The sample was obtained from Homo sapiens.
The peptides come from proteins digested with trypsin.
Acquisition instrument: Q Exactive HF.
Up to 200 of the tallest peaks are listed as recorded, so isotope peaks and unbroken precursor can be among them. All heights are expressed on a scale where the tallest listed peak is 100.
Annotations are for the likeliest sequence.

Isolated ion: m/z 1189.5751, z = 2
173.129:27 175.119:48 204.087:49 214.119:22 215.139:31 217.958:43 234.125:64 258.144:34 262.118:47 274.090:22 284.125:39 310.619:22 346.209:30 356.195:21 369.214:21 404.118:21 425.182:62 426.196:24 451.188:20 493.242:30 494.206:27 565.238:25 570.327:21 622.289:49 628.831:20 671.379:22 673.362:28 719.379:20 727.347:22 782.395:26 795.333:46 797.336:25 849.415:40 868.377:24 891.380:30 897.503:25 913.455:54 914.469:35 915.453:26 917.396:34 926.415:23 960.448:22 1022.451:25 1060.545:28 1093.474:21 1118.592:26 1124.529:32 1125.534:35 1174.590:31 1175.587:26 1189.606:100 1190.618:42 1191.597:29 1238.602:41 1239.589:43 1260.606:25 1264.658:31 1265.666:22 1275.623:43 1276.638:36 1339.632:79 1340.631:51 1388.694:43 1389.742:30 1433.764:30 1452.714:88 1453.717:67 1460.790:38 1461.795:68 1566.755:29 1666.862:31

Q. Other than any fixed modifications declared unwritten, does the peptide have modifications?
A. Yes, record oxidation on M17.

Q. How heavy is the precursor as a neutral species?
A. 2377.136 Da, obtained as 2 × (m/z − 1.00728).

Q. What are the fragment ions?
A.
ion	m/z
y3	346.209
y4	493.242
y5	622.289
y7	849.415
y9	1124.529
y10	1238.602
y11	1339.632
y12	1452.714
y14	1666.862
b2	262.118
b3	425.182
b8	926.415
y2-NH3	258.144
y8-NH3	960.448
y9-CH4SO	1060.545
y10-CH4SO	1174.590
b4-H2O	494.206
b5-H2O	565.238
b7-H2O	795.333
a2	234.125
QNL internal	356.195
y9 M+1	1125.534
y10-CH4SO M+1	1175.587
y11 M+1	1340.631
y12 M+1	1453.717

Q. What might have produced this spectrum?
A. NFYSAETILTNFQNLEM[Oxidation]AQK
Confidence: very strong

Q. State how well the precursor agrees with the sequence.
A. Since the calculated m/z is 1189.5703, the error works out to +4.0 ppm.

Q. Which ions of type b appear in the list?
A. b2, b3 and b8.